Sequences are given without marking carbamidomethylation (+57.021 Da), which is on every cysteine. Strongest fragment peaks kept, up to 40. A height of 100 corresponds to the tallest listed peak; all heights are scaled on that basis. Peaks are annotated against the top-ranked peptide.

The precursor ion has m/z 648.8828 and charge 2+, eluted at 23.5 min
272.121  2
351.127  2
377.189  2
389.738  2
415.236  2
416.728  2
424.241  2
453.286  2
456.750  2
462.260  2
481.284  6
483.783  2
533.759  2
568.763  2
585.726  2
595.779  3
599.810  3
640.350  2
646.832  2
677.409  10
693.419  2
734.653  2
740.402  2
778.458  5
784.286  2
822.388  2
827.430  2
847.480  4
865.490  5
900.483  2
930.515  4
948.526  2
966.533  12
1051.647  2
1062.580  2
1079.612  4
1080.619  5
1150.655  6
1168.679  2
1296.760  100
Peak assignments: 481.284: b5, 677.409: b7 +PV, 778.458: b8 +T, 389.738: b8(2+), 865.490: b9 +S, 966.533: b10 +T, 1079.612: b11 +L, 1150.655: b12 +A, 483.783: y10-18(2+), 847.480: b9-18, 424.241: b9-18(2+), 948.526: b10-18, 1062.580: b11-17, 1296.760: p, 1080.619: b11 iso1
Candidates:
* RVGPAPVTSTLAK | 0.99
Modifications: none | Calculated mass: 1295.7561 Da | Error: -3.9 ppm | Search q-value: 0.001 | Precursor neutral mass: 1295.751 Da

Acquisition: Digestion protease: trypsin. Recorded on timsTOF Pro.